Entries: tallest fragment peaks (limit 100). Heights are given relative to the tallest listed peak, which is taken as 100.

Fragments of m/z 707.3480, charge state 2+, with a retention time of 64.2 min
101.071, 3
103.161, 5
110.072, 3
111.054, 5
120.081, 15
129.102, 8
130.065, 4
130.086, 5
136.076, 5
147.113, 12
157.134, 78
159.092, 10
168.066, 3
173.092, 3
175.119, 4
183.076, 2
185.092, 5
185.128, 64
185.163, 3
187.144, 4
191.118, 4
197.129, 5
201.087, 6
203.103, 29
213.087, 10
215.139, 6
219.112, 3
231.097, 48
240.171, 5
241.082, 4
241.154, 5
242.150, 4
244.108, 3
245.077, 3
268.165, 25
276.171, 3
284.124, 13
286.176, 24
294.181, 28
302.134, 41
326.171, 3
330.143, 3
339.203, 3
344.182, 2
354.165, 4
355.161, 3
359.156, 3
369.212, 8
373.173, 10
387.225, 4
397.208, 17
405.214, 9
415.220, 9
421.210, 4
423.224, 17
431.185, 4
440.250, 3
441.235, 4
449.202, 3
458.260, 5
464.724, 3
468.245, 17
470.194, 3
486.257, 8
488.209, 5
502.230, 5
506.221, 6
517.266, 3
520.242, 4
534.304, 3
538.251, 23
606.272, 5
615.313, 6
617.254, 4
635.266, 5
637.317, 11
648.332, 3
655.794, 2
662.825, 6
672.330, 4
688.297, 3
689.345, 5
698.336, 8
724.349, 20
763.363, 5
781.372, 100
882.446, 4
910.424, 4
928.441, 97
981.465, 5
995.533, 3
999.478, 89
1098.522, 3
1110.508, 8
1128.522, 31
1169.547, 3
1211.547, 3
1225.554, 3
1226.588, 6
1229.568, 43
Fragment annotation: imm F 120.081, y1-H2O 129.102, y1-NH3 130.086, y1 147.113, a2 157.134, internal EA-CO 173.092, internal EA-H2O 183.076, b2 185.128, internal LT-CO 187.144, internal AF-CO 191.118, internal LT-H2O 197.129, internal EA 201.087, internal TE-CO 203.103, internal TE-H2O 213.087, internal LT 215.139, internal AF 219.112, internal TE 231.097, internal DE 245.077, b3-H2O 268.165, y2-H2O 276.171, internal TEA-H2O 284.124, b3 286.176, y2 294.181, internal TEA 302.134, internal LTE-H2O 326.171, internal LTE 344.182, y6-NH3^2 354.165, internal GSVD 359.156, a4 387.225, b4-H2O 397.208, y3-H2O 405.214, b4 415.220, y3 423.224, internal TEAF 449.202, a5 458.260, y8^2 464.724, b5-H2O 468.245, b5 486.257, y4-H2O 520.242, y4 538.251, b6-H2O 615.313, y5 637.317, y12-H2O^2 662.825, b7-H2O 672.330, prec-H2O^2 698.336, y6 724.349, y7-H2O 763.363, y7 781.372, y8-H2O 910.424, y8 928.441, y9-H2O 981.465, y9 999.478, y10-H2O 1110.508, y10 1128.522, y11-H2O 1211.547, y11 1229.568
Peptide candidates:
1. ALTEAFGSVDEFK 0.99
Modified residues: none
Molecular formula: C64H96N14O22
Cleavages seen: 11 of 12
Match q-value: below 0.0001
Protein's organism: Paracoccus denitrificans
Observed mass: 1412.681 Da
Residues the ladder does not order: A1-L2

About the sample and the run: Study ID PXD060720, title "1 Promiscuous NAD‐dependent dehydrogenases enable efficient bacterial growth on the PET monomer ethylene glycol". This one is from Paracoccus denitrificans SD1. Sample details: material: cells. The protein sample was treated with trypsin for digestion. Fragmentation by HCD; spectra measured on Orbitrap Exploris 480.